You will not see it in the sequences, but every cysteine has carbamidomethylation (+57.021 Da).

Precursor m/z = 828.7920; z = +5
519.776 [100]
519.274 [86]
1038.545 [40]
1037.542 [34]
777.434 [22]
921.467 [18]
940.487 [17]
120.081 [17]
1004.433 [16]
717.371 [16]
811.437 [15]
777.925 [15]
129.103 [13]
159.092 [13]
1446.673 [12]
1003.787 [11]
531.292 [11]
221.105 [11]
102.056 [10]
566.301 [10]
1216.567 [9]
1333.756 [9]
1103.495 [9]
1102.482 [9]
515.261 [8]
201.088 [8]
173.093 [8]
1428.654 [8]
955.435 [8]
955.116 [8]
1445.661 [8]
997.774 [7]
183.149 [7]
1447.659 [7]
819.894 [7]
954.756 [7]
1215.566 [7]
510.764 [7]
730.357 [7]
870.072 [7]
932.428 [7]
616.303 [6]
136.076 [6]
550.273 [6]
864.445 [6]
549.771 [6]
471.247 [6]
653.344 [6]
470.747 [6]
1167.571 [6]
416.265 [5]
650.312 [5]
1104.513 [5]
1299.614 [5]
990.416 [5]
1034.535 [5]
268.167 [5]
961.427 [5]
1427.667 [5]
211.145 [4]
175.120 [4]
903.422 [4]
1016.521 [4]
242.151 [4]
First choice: IKEECPLEAGLHSSSNVTIHECDEGSEPLGFWDALGR (confidence 90%)
Monoisotopic mass: 4138.9001 Da; Intensity explained: 18%; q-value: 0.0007; Protein match: Supervillin (Svil, Q8K4L3); Protein positions: 1901-1937; Neutral mass: 4138.924 Da; Residues the ladder does not order: I1-S15, N16-E27, A34-G36
Fragment assignments: 102.056 = E immonium, 120.081 = F immonium, 159.092 = W immonium, 175.120 = y1+, 416.265 = y4+, 531.292 = y5+, 566.301 = y10++, 717.371 = y6+, 819.894 = b15++, 864.445 = y7+, 921.467 = y8+, 1003.787 = b27+++, 1016.521 = y9-H2O+, 1034.535 = y9+

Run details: This one is from Mus musculus. The sample: strain: C2C12; material: cells; treatment: lactate; dose: 50 mM; extract: anti-lactyl-lysine immunoprecipitation. Digestion was done with trypsin. Mass spectrometer Orbitrap Exploris 480, fragmentation HCD.